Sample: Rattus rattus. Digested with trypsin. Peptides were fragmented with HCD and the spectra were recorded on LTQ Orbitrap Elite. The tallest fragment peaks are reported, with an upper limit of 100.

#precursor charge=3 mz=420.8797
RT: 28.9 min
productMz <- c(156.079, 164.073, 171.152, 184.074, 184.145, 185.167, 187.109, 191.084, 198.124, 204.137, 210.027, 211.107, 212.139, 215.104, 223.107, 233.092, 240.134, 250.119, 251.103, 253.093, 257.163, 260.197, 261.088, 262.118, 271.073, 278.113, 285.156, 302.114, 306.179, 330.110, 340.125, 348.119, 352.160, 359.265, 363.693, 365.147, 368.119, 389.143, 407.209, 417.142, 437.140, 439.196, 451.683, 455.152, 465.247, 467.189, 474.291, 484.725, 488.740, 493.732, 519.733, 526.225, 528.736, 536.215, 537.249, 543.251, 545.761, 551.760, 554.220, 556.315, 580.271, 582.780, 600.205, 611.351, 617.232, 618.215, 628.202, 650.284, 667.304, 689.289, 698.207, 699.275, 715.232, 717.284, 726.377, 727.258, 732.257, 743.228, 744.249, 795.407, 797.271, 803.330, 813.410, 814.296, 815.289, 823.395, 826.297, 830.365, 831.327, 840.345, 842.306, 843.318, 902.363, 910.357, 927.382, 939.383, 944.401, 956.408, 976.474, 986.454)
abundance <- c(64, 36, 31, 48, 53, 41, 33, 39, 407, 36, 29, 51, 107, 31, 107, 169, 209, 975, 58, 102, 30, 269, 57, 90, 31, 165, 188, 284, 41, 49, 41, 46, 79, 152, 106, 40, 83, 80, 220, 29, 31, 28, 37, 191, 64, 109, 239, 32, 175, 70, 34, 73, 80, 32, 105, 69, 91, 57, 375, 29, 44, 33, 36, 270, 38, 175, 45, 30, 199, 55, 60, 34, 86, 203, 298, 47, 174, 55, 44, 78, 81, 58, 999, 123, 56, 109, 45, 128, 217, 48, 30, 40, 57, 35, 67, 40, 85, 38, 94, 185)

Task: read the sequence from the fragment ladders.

The precursor's neutral mass is 1259.617 Da, given m/z 420.8797 and charge 3+.

y-ion ladder, read starting at the C-terminus, from H2O plus a proton (19.018):
y2 260.197: +241.179 = a gap that could be K + L/I
y3 359.265: +99.068 = V
y4 474.291: +115.026 = D
y5 611.351: +137.060 = H
y6 726.377: +115.026 = D
y7 813.410: +87.033 = S
y8 976.474: +163.064 = Y
From: last y ion; to: whole peptide (MH+); difference: 284.15 = a gap that could be Q + R

b ions read from the N-terminal end; the starting point is a proton (1.007):
b2 285.156: +284.149 = a gap that could be Q + R
b(n) 650.284: +365.128 = a gap of unknown composition
b(n) 902.363: +252.079 = a gap that could be D + H
Gap from the last b ion to MH+ - H2O: 340.25 = a gap of unknown composition

These singly charged ions give only part of the sequence: <gap 284.149>YSDHDV<gap 241.179>.

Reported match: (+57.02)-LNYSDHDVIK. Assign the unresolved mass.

(+57.02)-LN accounts for the 284.149 gap (calc. 284.148).
IK accounts for the 241.179 gap (calc. 241.179).
The peptide's calculated mass is 1259.615 Da.

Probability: 0.85
Explained peaks: 260.197 = y2 | 359.265 = y3 | 474.291 = y4 | 611.351 = y5 | 306.179 = y5^2+ | 726.377 = y6 | 363.693 = y6^2+ | 813.410 = y7 | 407.209 = y7^2+ | 976.474 = y8 | 488.740 = y8^2+ | 545.761 = y9^2+ | 285.156 = b2 | 650.284 = b5 | 902.363 = b7 | 451.683 = b7^2+ | 537.249 = y9-17^2+ | 257.163 = a2 | 340.125 = internal-SDH | 352.160 = internal-HDV | 365.147 = internal-NYS | 368.119 = internal-DHD | 455.152 = internal-SDHD | 465.247 = internal-HDVI | 467.189 = internal-DHDV